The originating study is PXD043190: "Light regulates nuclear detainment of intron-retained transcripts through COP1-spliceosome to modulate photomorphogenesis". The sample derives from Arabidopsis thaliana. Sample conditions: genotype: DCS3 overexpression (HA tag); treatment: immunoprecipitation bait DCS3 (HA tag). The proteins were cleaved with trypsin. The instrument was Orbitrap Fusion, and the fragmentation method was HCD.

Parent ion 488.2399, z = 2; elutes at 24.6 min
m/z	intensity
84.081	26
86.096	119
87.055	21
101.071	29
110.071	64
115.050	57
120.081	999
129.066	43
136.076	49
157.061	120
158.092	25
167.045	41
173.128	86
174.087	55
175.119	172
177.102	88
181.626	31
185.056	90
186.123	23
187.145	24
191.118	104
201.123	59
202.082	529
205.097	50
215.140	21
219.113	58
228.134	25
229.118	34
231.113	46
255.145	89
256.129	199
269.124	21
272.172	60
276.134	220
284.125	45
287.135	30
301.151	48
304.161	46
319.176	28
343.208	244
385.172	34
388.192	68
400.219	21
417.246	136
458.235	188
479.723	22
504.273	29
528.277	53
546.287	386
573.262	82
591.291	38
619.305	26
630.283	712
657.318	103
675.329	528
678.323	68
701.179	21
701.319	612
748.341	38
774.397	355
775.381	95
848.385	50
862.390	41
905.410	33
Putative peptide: SNVEELER, very high
Formula: C39H66N12O17
Precursor mass error: -1.7 ppm
Intensity explained: 35%
Backbone bonds with an ion: 6 of 7
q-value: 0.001
Order not fixed by the main ion series: S1-N2
Peak annotations: 202.082 b2; 675.329 y5; 546.287 y4; 774.397 y6; 175.119 y1; 417.246 y3; 86.096 imm(L/I); 657.318 y5-H2O; 185.056 b2-NH3; 174.087 a2; 528.277 y4-H2O; 301.151 b3; 304.161 y2; 284.125 b3-NH3; 287.135 y2-NH3; 158.092 y1-NH3; 479.723 p-NH3++; 87.055 imm(N); 400.219 y3-NH3